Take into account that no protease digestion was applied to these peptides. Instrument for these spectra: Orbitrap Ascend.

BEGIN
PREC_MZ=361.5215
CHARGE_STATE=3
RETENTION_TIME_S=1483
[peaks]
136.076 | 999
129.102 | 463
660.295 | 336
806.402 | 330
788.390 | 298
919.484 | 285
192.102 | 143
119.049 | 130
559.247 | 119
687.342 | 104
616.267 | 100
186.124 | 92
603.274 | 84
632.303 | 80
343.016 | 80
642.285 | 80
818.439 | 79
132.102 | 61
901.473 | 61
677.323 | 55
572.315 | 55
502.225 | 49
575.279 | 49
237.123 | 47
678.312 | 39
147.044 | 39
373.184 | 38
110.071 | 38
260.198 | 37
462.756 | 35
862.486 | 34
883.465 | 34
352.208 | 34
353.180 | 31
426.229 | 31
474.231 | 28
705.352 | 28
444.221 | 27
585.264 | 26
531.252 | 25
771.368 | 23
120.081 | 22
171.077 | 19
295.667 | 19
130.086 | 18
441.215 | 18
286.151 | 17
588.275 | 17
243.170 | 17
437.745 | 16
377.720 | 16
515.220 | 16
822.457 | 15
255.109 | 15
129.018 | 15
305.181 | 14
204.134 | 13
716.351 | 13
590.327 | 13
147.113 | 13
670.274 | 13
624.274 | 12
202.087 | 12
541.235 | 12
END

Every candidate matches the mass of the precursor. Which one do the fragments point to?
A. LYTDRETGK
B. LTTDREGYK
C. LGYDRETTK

Result: A, LYTDRETGK. Ion matches (b and y): 8 for A, 2 for B and 1 for C.

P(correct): 0.99
Peak labels: 136.076 (imm. Y), 129.102 (y1-H2O), 806.402 (y7), 788.390 (y7-H2O), 687.342 (y6-H2O), 186.124 (y2-H2O), 632.303 (b5-NH3), 572.315 (y5-H2O), 502.225 (int. TDRE), 373.184 (int. TDR), 353.180 (y6++), 705.352 (y6), 444.221 (int. RETG), 295.667 (y5++), 130.086 (y1-NH3), 305.181 (y3), 204.134 (y2), 590.327 (y5), 147.113 (y1)